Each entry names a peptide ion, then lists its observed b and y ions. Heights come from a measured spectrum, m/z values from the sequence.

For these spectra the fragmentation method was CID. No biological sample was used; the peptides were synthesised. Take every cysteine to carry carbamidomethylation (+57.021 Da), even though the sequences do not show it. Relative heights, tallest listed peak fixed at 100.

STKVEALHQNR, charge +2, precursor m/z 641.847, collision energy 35
289.162 4 y2
317.182 7 b3
416.250 36 b4
417.220 33 y3
483.759 11 y8^2
545.293 14 b5
547.807 70 y9^2
554.279 79 y4
554.791 10 b10^2
598.331 14 y10^2
616.330 16 b6
667.363 29 y5
729.414 22 b7
738.401 56 y6
866.473 18 b8
867.443 100 y7
966.512 50 y8
994.532 11 b9
1108.575 5 b10

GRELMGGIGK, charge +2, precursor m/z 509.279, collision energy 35
147.113 3 y1
204.134 33 y2
214.130 3 b2
294.152 1 b5^2
317.218 8 y3
343.172 5 b3
374.240 7 y4
407.716 2 b8^2
431.261 41 y5
436.226 2 b9^2
456.257 9 b4
480.768 4 y9^2
562.302 12 y6
587.297 23 b5
644.318 13 b6
675.386 9 y7
701.340 41 b7
804.428 13 y8
814.424 100 b8
871.445 55 b9

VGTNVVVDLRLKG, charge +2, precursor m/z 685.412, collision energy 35
258.145 1 b3
317.218 3 y3
351.219 1 y6^2
372.188 11 b4
450.287 2 y8^2
471.256 24 b5
473.319 22 y4
499.821 2 y9^2
527.306 5 b10^2
556.843 14 y10^2
570.325 18 b6
583.848 4 b11^2
586.404 71 y5
607.367 12 y11^2
635.878 13 y12^2
647.896 18 b12^2
669.393 9 b7
701.430 36 y6
784.420 19 b8
800.499 61 y7
897.504 4 b9
899.567 100 y8
998.636 12 y9
1053.605 13 b10
1112.679 3 y10
1166.689 13 b11

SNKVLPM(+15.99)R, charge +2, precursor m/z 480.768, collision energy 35
175.119 8 y1
202.082 4 b2
215.126 2 b4^2
322.154 2 y2
330.177 23 b3
380.231 65 y6^2
393.713 16 b7^2
419.207 54 y3
429.246 53 b4
437.252 11 y7^2
532.291 97 y4
542.330 30 b5
631.360 100 y5
639.382 3 b6
759.455 14 y6
786.418 7 b7

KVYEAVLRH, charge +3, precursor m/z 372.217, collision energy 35
156.077 26 y1
213.135 15 y3^2
262.669 23 y4^2
298.187 26 y5^2
312.178 18 y2
362.709 3 y6^2
425.262 100 y3
444.240 33 y7^2
480.287 31 b8^2
493.775 44 y8^2
520.277 13 b4
524.330 15 y4
591.314 38 b5
595.367 8 y5
690.382 5 b6
724.410 5 y6

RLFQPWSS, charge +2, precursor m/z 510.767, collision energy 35
193.082 16 y2
270.192 2 b2
321.690 2 b5^2
379.161 3 y3
414.729 20 b6^2
417.261 8 b3
458.245 100 b7^2
476.214 78 y4
545.319 95 b4
604.273 6 y5
642.372 2 b5
751.341 2 y6
828.452 52 b6
915.484 11 b7

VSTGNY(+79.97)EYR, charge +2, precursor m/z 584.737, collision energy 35
175.119 2 y1
187.108 2 b2
338.182 15 y2
345.177 1 b4
412.652 3 y5^2
441.163 3 y6^2
459.220 1 b5
467.225 7 y3
491.687 100 y7^2
535.203 27 y8^2
702.249 1 b6
710.255 9 y4
824.297 9 y5
831.292 6 b7
881.319 26 y6
982.367 17 y7
994.355 2 b8
1069.399 4 y8

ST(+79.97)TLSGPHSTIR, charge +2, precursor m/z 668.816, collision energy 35
269.053 1 b2
288.203 6 y2
355.701 2 y6^2
384.212 2 y7^2
389.251 5 y3
427.728 11 y8^2
474.695 5 b9^2
476.283 17 y4
483.185 5 b4
484.270 7 y9^2
534.793 100 y10^2
570.217 9 b5
581.761 5 b11^2
613.342 4 y5
625.300 5 y11^2
710.394 13 y6
767.416 45 y7
854.448 36 y8
861.350 4 b8
967.532 6 y9
1068.580 3 y10
1162.514 3 b11

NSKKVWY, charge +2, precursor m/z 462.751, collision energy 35
182.081 40 y1
202.082 20 b2
330.177 10 b3
362.213 20 y5^2
368.160 50 y2
372.214 70 b6^2
405.729 100 y6^2
557.341 50 b5
595.324 40 y4
723.419 50 y5
743.420 40 b6
810.451 20 y6

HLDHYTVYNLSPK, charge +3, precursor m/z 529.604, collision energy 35
244.166 17 y2
251.150 8 b2
252.122 10 b4^2
331.198 12 y3
333.653 29 b5^2
361.198 13 y6^2
366.177 9 b3
384.177 85 b6^2
410.732 21 y7^2
433.711 26 b7^2
444.282 10 y4
461.256 6 y8^2
503.236 76 b4
515.243 19 b8^2
542.787 10 y9^2
558.325 25 y5
572.265 30 b9^2
611.317 6 y10^2
628.807 21 b10^2
666.299 12 b5
668.830 15 y11^2
672.323 16 b11^2
720.849 2 b12^2
721.388 100 y6
725.372 16 y12^2
767.347 6 b6
820.456 64 y7
866.416 9 b7
921.504 56 y8
1029.479 2 b8
1084.567 4 y9

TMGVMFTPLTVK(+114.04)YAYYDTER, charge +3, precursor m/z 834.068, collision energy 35
290.117 6 b3
342.153 1 y5^2
389.185 10 b4
405.209 2 y3
459.204 2 y7^2
520.236 8 y4
540.735 1 y8^2
661.804 7 y9^2
667.294 4 b6
683.299 15 y5
710.870 2 b12^2
711.338 4 y10^2
761.862 5 y11^2
768.342 7 b7
792.402 14 b13^2
818.404 5 y12^2
846.363 11 y6
865.395 3 b8
866.931 23 y13^2
909.452 3 b15^2
917.400 41 y7
978.479 3 b9
990.989 27 y15^2
1048.497 4 b17^2
1056.509 51 y16^2
1079.526 1 b10
1080.463 10 y8
1099.021 2 b18^2
1106.043 10 y17^2
1134.554 100 y18^2
1163.542 2 b19^2
1178.595 3 b11
1322.601 3 y9
1421.670 1 y10
1522.717 1 y11
1732.854 1 y13